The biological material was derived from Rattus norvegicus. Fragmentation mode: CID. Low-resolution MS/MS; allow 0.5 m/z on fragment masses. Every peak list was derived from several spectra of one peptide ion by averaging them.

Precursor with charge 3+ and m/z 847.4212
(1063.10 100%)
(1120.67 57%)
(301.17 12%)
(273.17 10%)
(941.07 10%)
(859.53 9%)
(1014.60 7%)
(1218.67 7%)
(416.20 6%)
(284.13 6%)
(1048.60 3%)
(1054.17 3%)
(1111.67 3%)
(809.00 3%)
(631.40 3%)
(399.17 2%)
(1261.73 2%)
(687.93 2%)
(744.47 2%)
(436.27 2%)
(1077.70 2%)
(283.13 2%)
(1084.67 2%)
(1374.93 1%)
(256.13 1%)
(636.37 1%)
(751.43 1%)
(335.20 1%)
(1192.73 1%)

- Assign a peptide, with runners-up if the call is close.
  NWDPFYTEILGRPTTLAETMGK, 0.99

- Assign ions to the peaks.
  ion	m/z
y3	335.20
y4	436.27
y6	636.37
y10	1048.60
y12	1261.73
y12++	631.40
y13++	687.93
y14++	744.47
y15++	809.00
y16++	859.53
y17++	941.07
y18++	1014.60
y19++	1063.10
y20++	1120.67
b2	301.17
b3	416.20
y19-H2O++	1054.17
y20-H2O++	1111.67
b2-NH3	284.13
b3-NH3	399.17
a2	273.17